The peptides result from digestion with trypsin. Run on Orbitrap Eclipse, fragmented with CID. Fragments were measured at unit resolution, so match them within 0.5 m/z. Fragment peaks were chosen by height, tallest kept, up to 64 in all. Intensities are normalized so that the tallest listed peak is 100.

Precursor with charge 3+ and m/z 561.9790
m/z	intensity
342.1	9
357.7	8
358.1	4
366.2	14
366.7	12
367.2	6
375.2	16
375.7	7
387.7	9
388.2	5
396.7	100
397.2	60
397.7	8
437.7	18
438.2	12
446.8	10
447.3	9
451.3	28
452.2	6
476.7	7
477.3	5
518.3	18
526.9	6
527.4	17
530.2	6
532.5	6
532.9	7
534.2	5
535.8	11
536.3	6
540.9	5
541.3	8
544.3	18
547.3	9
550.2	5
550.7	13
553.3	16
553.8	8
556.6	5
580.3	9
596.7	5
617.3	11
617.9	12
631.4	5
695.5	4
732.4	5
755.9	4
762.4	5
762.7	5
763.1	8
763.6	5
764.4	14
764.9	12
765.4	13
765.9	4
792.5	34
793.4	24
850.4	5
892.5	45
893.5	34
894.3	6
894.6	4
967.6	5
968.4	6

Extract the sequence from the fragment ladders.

Taking the precursor at m/z 561.9790 with its charge of 3+, we get a neutral mass of 1682.915 Da.

y series, read from the C-terminus, starting from water plus a proton (19.018):
y1 451.3: +432.3 = K(+304.21)
y2 580.3: +129.0 = E
y3 695.5: +115.2 = D
y4 792.5: +97.0 = P
Delta mass, final y ion to intact peptide (MH+): 891.4 = a gap, not read here

From a start of one proton (1.007), the b ions read from the N-terminal end:
b? 631.4: +630.4 = maybe Y + Y, after taking off the terminal +304.21
b? 732.4: +101.0 = T
b? 892.5: +160.1 = C(+57.02)

These steps get as far as [630.4 Da]TC[+57.0215]PDEK[+304.2071], leaving the gaps open.

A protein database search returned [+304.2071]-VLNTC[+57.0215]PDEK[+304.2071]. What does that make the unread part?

[+304.2071]-VLN accounts for the 630.4 gap (calc. 630.403).
The whole peptide comes to 1682.916 Da, against 1682.915 measured.

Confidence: confident
Ions assigned:
mz,ion
396.7,y4^2
892.5,b5
792.5,y4
451.3,y1
437.7,b5-H2O^2
527.4,y6^2
366.7,b4^2
617.3,b8^2
446.8,b5^2
580.3,y2
476.7,y5^2
452.2,y1 iso1
631.4,b3
732.4,b4
695.5,y3